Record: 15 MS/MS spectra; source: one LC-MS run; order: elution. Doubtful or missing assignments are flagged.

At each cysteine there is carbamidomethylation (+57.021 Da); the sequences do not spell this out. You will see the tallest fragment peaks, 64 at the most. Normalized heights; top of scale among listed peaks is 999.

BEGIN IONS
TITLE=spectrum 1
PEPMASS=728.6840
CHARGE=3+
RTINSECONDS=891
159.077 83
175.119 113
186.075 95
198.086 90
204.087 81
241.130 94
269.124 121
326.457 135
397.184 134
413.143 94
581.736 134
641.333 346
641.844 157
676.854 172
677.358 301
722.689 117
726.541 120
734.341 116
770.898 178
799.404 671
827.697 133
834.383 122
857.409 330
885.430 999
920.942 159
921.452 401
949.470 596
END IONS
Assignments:
  175.119 y1
  641.333 y11^2
  676.854 y12^2
  770.898 y14^2
  799.404 y15^2
  885.430 y17^2
  920.942 y18^2
  949.470 y19^2
  269.124 b4-18
  397.184 b6-18
  722.689 precursor-18^3
  159.077 int. GT
Proposed sequence: GAGTGAGDGSTAPQELNNSRPAR
Reliability: 0.90
Cleavages seen: 8 of 22

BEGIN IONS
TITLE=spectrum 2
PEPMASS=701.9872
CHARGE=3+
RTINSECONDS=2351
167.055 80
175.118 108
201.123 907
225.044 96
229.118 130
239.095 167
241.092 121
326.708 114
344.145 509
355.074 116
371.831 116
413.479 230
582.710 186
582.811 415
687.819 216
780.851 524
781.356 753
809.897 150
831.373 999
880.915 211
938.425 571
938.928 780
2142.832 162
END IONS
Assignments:
  175.118 y1
  687.819 y13^2
  780.851 y15^2
  831.373 y16^2
  880.915 y17^2
  938.425 y18^2
  229.118 b2
  344.145 b3
  201.123 a2
  781.356 y15^2+i
  938.928 y18^2+i
Proposed sequence: DLDVTGESGRDAEATHTSSR
Reliability: 0.90
Cleavages seen: 6 of 19

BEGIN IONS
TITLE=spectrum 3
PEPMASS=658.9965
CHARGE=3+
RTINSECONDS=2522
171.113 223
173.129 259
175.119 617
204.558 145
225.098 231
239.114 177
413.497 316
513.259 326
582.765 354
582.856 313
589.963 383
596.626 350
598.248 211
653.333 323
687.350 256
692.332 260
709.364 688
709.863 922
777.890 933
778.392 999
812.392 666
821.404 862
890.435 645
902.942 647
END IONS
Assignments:
  175.119 y1
  692.332 y5
  709.364 y12^2
  777.890 y13^2
  821.404 y14^2
  902.942 y15^2
  171.113 b2
  812.392 y14-18^2
  653.333 precursor-17^3
  225.098 int. SH
  239.114 int. HT
  709.863 y12^2+i
  778.392 y13^2+i
Proposed sequence: GIYSHTPVSQGRPEQYR
Reliability: 0.90
Cleavages seen: 6 of 16

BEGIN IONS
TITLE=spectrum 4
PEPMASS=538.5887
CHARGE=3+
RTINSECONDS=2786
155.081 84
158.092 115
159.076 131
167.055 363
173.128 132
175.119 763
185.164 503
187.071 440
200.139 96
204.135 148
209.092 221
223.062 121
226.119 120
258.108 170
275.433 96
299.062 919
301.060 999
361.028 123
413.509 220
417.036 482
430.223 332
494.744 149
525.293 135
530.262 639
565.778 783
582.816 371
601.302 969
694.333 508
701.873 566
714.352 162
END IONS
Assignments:
  175.119 y1
  430.223 y8^2
  494.744 y9^2
  530.262 y10^2
  565.778 y11^2
  601.302 y12^2
  694.333 y14^2
  158.092 y1-17
  714.352 y6-17
  209.092 b2-18
  155.081 int. PG
  159.076 int. GE-28
  187.071 int. GE
  258.108 int. GEA
Proposed sequence: EPGEAAAEGAAEEARR
Reliability: 0.90
Cleavages seen: 7 of 15

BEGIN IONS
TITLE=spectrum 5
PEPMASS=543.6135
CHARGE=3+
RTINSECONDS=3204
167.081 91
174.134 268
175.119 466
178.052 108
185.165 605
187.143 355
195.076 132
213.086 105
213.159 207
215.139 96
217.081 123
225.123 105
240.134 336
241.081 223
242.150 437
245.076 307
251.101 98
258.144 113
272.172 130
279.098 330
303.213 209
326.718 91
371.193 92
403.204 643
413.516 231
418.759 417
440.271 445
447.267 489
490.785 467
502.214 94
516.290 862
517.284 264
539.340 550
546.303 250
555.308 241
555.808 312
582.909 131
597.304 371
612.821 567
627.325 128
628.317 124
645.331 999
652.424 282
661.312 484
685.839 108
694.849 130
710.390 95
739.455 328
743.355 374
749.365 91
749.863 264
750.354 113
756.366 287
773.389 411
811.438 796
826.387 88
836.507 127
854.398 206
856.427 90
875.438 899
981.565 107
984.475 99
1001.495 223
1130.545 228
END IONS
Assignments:
  175.119 y1
  303.213 y2
  440.271 y3
  539.340 y4
  652.424 y5
  326.718 y5^2
  739.455 y6
  981.565 y9
Proposed sequence: MRDSTGAGNSLVHKR
Reliability: 0.90
Cleavages seen: 7 of 14

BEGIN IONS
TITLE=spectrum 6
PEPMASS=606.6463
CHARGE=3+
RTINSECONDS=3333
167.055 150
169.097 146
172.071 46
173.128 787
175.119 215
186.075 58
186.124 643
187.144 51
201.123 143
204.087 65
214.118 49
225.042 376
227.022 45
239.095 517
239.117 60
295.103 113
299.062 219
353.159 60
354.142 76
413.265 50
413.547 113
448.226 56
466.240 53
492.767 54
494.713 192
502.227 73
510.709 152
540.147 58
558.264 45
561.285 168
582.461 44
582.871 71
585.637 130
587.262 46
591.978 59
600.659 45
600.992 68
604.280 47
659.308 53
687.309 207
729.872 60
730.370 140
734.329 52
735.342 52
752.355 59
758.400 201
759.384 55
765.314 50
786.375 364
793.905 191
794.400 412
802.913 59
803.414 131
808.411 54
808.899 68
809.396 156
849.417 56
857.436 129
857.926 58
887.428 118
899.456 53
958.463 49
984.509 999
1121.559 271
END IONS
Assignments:
  175.119 y1
  984.509 y8
  492.767 y8^2
  1121.559 y9
  561.285 y9^2
  802.913 y13^2
  214.118 b2
  466.240 b8^2
  729.872 y12-18^2
  730.370 y12-17^2
  793.905 y13-18^2
  794.400 y13-17^2
  186.124 a2
Proposed sequence: NVQQNIHPENQELVR
Reliability: 0.90
Cleavages seen: 5 of 14

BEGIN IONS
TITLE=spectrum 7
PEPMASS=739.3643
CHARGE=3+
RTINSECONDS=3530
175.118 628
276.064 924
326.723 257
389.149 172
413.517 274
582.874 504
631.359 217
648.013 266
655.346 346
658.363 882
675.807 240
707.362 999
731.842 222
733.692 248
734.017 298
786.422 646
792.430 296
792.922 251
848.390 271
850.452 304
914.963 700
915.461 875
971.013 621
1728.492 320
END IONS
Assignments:
  175.118 y1
  658.363 y6
  786.422 y7
  915.461 y8
  792.430 y14^2
  971.013 y17^2
  276.064 b2
  389.149 b3
  733.692 precursor-17^3
Proposed sequence: CDLEDERVVGKEQGQNLAR
Reliability: 0.90
Cleavages seen: 7 of 18

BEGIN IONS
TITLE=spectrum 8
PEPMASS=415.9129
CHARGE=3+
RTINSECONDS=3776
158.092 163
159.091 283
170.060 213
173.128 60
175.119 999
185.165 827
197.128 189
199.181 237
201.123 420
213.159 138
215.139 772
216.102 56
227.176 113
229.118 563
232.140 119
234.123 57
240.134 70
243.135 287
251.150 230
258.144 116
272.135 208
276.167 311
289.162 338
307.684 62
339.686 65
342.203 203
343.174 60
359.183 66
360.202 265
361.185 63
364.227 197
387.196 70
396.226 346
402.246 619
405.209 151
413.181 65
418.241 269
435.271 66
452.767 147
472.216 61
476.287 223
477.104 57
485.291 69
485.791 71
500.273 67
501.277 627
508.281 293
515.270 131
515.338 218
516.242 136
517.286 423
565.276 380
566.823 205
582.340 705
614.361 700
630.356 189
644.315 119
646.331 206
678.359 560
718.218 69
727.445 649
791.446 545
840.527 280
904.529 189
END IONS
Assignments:
  175.119 y1
  418.241 y3
  565.276 y4
  678.359 y5
  339.686 y5^2
  791.446 y6
  396.226 y6^2
  904.529 y7
  452.767 y7^2
  517.286 y8^2
  566.823 y9^2
  213.159 b2
  342.203 b3
  158.092 y1-17
  272.135 y2-18
  501.277 y4-64
  614.361 y5-64
  307.684 y5-64^2
  727.445 y6-64
  364.227 y6-64^2
  840.527 y7-64
  485.291 y8-64^2
  508.281 y8-18^2
  185.165 a2
  485.791 y8-64^2+i
Proposed sequence: IVEILLM(ox)KDR
Reliability: 0.99
Cleavages seen: 8 of 9

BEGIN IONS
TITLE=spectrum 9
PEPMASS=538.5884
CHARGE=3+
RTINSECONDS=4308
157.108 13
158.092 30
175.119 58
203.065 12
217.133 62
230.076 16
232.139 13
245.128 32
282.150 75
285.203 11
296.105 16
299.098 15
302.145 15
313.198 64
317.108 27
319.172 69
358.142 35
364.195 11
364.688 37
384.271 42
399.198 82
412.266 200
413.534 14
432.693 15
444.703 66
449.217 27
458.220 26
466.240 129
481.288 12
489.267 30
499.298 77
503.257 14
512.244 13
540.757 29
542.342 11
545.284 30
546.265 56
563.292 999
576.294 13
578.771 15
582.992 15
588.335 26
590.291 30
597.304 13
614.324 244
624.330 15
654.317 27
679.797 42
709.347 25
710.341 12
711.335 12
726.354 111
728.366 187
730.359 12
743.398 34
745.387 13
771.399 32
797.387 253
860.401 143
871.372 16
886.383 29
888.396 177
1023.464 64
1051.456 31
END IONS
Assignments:
  175.119 y1
  232.139 y2
  319.172 y3
  466.240 y4
  563.292 y5
  282.150 y5^2
  726.354 y6
  886.383 y7
  313.198 b3
  412.266 b4
  499.298 b5
  614.324 b6
  728.366 b7
  364.688 b7^2
  888.396 b8
  444.703 b8^2
  1051.456 b9
  157.108 y1-18
  158.092 y1-17
  302.145 y3-17
  449.217 y4-17
  545.284 y5-18
  546.265 y5-17
  481.288 b5-18
  597.304 b6-17
  711.335 b7-17
  871.372 b8-17
  285.203 a3
  384.271 a4
  860.401 a8
  1023.464 a9
  203.065 int. SD
  217.133 int. PF-28
  230.076 int. DN
  245.128 int. PF
  299.098 int. SDN-18
  317.108 int. SDN
Proposed sequence: RGVVSDNCYPFSGR
Reliability: 0.99
Cleavages seen: 11 of 13

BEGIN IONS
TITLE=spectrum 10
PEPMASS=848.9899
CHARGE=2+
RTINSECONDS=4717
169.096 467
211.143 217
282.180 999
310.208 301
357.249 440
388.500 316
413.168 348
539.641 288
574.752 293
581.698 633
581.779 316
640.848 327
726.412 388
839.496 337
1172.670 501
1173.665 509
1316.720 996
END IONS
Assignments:
  357.249 y3
  726.412 y7
  839.496 y8
  1172.670 y11
  1316.720 y13
  169.096 b2
  282.180 b3
  211.143 int. PL
  1173.665 y11+i
Proposed sequence: APLVGSPVHLGPSQPLK
Reliability: 0.90
Cleavages seen: 7 of 16

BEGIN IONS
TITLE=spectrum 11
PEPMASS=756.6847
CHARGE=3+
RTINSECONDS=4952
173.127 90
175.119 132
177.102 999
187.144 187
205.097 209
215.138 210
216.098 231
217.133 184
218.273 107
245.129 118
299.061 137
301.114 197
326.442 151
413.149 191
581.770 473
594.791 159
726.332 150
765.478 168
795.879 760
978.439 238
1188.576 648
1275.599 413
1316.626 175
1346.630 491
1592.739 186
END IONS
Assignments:
  978.439 y8
  1188.576 y10
  594.791 y10^2
  1275.599 y11
  1346.630 y12
  795.879 y14^2
  205.097 b2
  177.102 a2
  216.098 int. SQ
  217.133 int. PF-28
  245.129 int. PF
Proposed sequence: GFGSSQNPFASPLSDEQKDEK
Reliability: 0.90
Cleavages seen: 6 of 20

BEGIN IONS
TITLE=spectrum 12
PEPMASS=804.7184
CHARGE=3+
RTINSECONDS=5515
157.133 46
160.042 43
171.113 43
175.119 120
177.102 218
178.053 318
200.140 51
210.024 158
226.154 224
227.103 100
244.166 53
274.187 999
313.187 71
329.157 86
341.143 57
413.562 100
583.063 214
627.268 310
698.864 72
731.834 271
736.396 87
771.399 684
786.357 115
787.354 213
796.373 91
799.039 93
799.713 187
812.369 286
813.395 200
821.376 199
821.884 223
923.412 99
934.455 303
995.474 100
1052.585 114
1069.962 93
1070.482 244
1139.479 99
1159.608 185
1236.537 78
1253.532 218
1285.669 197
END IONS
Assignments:
  175.119 y1
  274.187 y2
  771.399 y7
  934.455 y8
  1159.608 y10
  329.157 b3
  786.357 b6
  923.412 b7
  1139.479 b9
  1253.532 b10
  627.268 b10^2
  821.376 b13^2
  812.369 b13-18^2
  799.039 precursor-17^3
  226.154 int. PK
  227.103 int. PE
  341.143 int. ENP
  821.884 b13^2+i
Proposed sequence: RGDFFYHSENPKYPEVGDVR
Reliability: 0.90
Cleavages seen: 9 of 19

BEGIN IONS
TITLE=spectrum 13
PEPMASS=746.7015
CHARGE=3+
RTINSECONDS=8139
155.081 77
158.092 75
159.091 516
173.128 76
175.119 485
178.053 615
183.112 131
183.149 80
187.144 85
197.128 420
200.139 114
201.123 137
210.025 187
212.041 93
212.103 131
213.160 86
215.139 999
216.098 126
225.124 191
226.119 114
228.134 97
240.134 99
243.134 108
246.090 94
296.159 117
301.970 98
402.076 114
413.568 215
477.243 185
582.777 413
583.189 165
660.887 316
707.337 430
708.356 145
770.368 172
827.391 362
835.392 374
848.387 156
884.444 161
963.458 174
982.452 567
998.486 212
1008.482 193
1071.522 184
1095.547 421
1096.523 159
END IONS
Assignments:
  175.119 y1
  477.243 y4
  707.337 y6
  835.392 y7
  982.452 y8
  1095.547 y9
  827.391 y14^2
  998.486 y18^2
  243.134 b2
  158.092 y1-17
  225.124 b2-18
  296.159 b3-18
  215.139 a2
  216.098 int. SQ
Proposed sequence: ELAGTLDGEEKLFQTESSQR
Reliability: 0.90
Cleavages seen: 8 of 19

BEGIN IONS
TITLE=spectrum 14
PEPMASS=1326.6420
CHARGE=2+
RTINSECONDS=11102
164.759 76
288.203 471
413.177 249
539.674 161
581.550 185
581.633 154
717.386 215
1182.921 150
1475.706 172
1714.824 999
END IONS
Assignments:
  288.203 y2
  717.386 y7
  1475.706 y15
  1714.824 y18
Proposed sequence: FSLFGLGSEPAAGEAEVASDGGTVDLR
Reliability: 0.60
Other contenders: something else (confidence 0.40)

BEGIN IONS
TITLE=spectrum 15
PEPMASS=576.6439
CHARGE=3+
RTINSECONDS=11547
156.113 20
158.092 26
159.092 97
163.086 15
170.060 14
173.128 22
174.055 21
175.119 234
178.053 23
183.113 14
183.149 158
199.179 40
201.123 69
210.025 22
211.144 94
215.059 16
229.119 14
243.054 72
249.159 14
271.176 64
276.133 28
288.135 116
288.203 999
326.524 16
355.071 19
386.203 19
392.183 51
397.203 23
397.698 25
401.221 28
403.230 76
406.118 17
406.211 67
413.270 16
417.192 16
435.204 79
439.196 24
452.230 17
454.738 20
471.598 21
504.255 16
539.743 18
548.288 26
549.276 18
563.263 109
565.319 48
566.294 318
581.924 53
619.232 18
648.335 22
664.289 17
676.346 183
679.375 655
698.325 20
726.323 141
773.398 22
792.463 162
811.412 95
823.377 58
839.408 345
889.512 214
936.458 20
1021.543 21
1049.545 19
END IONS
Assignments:
  175.119 y1
  288.203 y2
  1049.545 y9
  679.375 b7
  158.092 y1-17
  271.176 y2-17
Proposed sequence: GPPGLEKPMSM(ox)LSVLR
Reliability: 0.30
Other contenders: GPPGLEKPM(ox)SMLSVLR (confidence 0.25); something else (confidence 0.45)
The site of the modification is ambiguous.

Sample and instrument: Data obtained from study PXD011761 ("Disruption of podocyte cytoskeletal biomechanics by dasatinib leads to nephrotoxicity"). This one is from Mus musculus. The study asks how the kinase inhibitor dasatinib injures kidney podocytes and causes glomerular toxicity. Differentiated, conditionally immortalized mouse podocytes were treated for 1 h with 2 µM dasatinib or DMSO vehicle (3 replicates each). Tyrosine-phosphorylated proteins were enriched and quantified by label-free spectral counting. Conditions of this sample: strain: conditionally immortalized mouse podocyte line; material: differentiated podocytes (cultured cells); treatment: dasatinib; dose: 2 µM; time: 1 h treatment; extract: phosphotyrosine immunoprecipitation, in-gel trypsin digest. The peptides come from proteins digested with trypsin. For these measurements the instrument was Q Exactive.